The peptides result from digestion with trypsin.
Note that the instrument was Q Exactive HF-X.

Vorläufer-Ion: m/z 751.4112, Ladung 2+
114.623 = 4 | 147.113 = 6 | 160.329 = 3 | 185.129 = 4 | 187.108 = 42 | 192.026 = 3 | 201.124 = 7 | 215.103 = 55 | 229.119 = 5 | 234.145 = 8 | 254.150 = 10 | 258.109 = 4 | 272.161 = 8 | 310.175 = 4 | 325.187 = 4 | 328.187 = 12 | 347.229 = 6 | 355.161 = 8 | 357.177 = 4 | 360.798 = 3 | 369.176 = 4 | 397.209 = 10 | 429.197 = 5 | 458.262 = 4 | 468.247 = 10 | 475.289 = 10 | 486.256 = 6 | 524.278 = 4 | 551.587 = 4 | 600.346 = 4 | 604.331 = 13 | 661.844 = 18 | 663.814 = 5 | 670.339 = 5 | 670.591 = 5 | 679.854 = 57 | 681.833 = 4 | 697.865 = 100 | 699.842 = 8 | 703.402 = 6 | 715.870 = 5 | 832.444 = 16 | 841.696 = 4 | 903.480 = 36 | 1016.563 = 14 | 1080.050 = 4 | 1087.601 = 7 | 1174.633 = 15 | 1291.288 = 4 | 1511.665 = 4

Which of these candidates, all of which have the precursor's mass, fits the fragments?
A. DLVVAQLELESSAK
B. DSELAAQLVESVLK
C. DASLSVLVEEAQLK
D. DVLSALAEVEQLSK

Answer: D
Ion matches (b and y): 4 for A, 1 for B, 1 for C and 14 for D.

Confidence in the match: very high
Assigned peaks: 147.113 -> y1 | 234.145 -> y2 | 347.229 -> y3 | 475.289 -> y4 | 604.331 -> y5 | 703.402 -> y6 | 832.444 -> y7 | 903.480 -> y8 | 1016.563 -> y9 | 1087.601 -> y10 | 1174.633 -> y11 | 215.103 -> b2 | 328.187 -> b3 | 486.256 -> b5 | 458.262 -> y4-NH3 | 310.175 -> b3-H2O | 397.209 -> b4-H2O | 468.247 -> b5-H2O | 187.108 -> a2 | 185.129 -> internal-AL | 201.124 -> internal-LS | 229.119 -> internal-EV | 254.150 -> internal-LSA-H2O | 258.109 -> internal-EQ | 272.161 -> internal-LSA | 357.177 -> internal-VEQ | 429.197 -> internal-AEVE